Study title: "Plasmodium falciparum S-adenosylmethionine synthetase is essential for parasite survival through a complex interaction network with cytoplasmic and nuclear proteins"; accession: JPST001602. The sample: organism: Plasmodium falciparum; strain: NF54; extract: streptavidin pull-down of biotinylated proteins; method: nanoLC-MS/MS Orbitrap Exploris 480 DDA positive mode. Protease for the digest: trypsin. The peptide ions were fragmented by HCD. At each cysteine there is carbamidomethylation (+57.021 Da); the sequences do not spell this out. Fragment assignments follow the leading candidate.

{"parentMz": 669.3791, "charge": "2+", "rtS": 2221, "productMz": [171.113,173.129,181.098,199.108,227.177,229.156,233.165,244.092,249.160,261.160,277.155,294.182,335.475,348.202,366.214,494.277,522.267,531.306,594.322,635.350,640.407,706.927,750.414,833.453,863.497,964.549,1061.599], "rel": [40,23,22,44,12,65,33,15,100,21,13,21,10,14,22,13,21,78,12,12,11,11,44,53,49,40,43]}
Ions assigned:
- y2, 229.156
- y3, 366.214
- y5, 594.322
- y7, 750.414
- y8, 863.497
- y9, 964.549
- y10, 1061.599
- y10^2, 531.306
- b2, 277.155
- y3-H2O, 348.202
- a2, 249.160
- internal LG, 171.113
- internal PT-H2O, 181.098
- internal PT, 199.108
Putative IDs: {"YIPTLGVEVHPL": "99%"}
Modified residues: none | Theoretical neutral mass: 1336.7391 Da | Error: +3.4 ppm | Explained intensity: 70% | Neutral mass: 1336.744 Da | Residues whose order the peaks leave open: Y1-I2, G6-V7, E8-V9, P11-L12